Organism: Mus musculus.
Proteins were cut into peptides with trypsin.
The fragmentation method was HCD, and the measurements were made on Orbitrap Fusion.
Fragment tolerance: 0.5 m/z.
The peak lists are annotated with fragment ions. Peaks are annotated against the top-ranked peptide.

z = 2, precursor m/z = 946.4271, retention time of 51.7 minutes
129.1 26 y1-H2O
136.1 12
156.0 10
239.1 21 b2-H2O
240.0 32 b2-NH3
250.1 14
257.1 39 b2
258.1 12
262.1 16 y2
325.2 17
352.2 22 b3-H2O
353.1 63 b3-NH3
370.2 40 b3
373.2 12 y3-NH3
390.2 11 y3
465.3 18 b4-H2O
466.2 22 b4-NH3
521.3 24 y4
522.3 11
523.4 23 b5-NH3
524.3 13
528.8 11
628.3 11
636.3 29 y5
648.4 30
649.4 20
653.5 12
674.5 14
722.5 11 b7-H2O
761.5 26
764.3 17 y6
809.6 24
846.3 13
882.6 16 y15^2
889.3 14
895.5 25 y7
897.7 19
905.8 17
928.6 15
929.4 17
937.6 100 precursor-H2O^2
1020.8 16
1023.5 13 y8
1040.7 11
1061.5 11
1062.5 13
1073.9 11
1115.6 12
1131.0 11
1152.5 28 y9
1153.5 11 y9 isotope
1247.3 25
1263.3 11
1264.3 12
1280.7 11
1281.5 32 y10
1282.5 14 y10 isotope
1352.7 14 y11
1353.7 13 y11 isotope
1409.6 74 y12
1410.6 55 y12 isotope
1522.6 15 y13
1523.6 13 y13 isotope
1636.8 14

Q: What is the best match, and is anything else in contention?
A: QQLLGAEEQMQDMQDK
How sure: near certain
Competing matches: none

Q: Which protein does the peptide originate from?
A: Coiled-coil domain-containing protein 136 (Ccdc136, Q3TVA9), residues 299 to 314.

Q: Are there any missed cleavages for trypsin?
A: It has none.